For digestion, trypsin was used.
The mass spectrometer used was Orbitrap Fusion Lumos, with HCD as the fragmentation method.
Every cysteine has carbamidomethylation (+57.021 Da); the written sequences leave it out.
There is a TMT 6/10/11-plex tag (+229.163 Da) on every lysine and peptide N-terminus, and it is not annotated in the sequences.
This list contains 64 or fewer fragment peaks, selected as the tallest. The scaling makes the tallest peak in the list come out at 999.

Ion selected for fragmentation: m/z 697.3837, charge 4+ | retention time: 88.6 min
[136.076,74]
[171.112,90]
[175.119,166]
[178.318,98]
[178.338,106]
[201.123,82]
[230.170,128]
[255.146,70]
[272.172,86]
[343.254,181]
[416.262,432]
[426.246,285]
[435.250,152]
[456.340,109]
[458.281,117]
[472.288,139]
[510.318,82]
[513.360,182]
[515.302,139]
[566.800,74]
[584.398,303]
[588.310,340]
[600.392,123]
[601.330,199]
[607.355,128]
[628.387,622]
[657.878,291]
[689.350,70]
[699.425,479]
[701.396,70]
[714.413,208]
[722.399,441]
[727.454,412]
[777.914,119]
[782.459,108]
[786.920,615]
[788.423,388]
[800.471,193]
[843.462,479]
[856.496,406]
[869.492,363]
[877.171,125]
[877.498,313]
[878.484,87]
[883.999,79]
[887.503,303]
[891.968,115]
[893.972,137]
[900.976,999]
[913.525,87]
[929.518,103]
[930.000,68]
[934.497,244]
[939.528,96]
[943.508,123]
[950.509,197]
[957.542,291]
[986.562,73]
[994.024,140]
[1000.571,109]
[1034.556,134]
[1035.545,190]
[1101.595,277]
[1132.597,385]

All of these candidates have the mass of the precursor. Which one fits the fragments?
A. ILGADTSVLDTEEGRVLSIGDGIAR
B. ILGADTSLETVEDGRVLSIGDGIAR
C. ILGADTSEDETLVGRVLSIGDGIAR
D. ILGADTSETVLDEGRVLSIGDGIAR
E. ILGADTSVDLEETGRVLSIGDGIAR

ILGADTSVDLEETGRVLSIGDGIAR (E).

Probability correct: 0.99
Assignments: 900.976 (y17^2+) | 786.920 (y15^2+) | 699.425 (b5) | 843.462 (y16^2+) | 722.399 (y14^2+) | 416.262 (y4) | 788.423 (y8) | 869.492 (b7-18) | 588.310 (y6) | 584.398 (b4) | 887.503 (b7) | 657.878 (y13^2+) | 1101.595 (b9) | 934.497 (b16-18^2+) | 950.509 (y18^2+) | 800.471 (b6) | 1035.545 (y20-18^2+) | 513.360 (b3) | 343.254 (b1) | 175.119 (y1) | 994.024 (y19^2+) | 893.972 (b15^2+) | 1034.556 (b18-18^2+) | 607.355 (y12^2+) | 230.170 (intact tag) | 943.508 (b16^2+) | 777.914 (y15-18^2+) | 891.968 (y17-18^2+) | 1000.571 (y10) | 456.340 (b2) | 782.459 (b6-18) | 171.112 (internal LG) | 201.123 (internal LS) | 986.562 (b8) | 701.396 (y7)
Further peaks fit a co-eluting peptide: LDGLVETPTGYIESLPR (3+, m/z 697.05): 272.172 (y2) | 458.281 (b2) | 472.288 (y4) | 515.302 (b3) | 601.330 (y5) | 628.387 (b4) | 714.413 (y6) | 727.454 (b5) | 856.496 (b6) | 957.542 (b7) | 1132.597 (y10)